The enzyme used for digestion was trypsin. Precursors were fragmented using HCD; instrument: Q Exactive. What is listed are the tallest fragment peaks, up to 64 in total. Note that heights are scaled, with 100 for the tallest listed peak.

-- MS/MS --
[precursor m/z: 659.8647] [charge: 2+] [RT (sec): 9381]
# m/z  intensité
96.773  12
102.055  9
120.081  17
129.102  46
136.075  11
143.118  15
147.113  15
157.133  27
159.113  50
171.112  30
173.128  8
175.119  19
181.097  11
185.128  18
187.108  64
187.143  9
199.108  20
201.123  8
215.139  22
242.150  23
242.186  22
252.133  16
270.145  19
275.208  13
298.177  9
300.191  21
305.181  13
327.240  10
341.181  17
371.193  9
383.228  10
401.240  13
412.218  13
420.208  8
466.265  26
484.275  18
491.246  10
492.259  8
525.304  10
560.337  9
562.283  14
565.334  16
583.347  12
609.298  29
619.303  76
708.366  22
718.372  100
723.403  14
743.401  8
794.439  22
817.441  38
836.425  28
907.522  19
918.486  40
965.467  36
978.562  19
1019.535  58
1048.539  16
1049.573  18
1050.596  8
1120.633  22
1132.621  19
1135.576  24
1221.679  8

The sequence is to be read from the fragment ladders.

Neutral precursor mass: 1317.715 Da, from m/z 659.8647 at charge 2+.

y series, C-terminal residue first, counted from water plus a proton (19.018):
y1 147.113: +128.095 = K
y2 275.208: +128.095 = K
y? 560.337: +285.129 = tentatively E + R, or V + W, order unknown
y? 723.403: +163.066 = Y
y? 794.439: +71.036 = A
y? 907.522: +113.083 = L/I
y? 978.562: +71.040 = A
y? 1120.633: +142.071 = maybe A + A
y? 1221.679: +101.046 = T
Remainder from the last y ion to MH+: 97.04 = P

b ladder, starting at 1.007 for a proton, read from the N-terminus:
b2 199.108: +198.101 = tentatively P + T, order unknown
b3 270.145: +71.037 = A
b4 341.181: +71.036 = A
b5 412.218: +71.037 = A
b6 525.304: +113.086 = L/I

That gives PTAAALAY[285.129 Da]KK; these steps do not settle the rest. Leu and Ile weigh the same, so both are written L.

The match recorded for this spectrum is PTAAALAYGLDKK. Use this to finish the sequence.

The gap of 285.129 is GLD, calculated 285.132.
The peptide's calculated mass is 1317.729 Da.

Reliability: 0.90
Assignments:
mz,ion
129.102,y1-H2O
136.075,imm. Y
147.113,y1
171.112,a2
181.097,b2-H2O
199.108,b2
242.150,a3
252.133,b3-H2O
270.145,b3
275.208,y2
341.181,b4
412.218,b5
525.304,b6
560.337,y5
723.403,y6
794.439,y7
907.522,y8
978.562,y9
1120.633,y11
1221.679,y12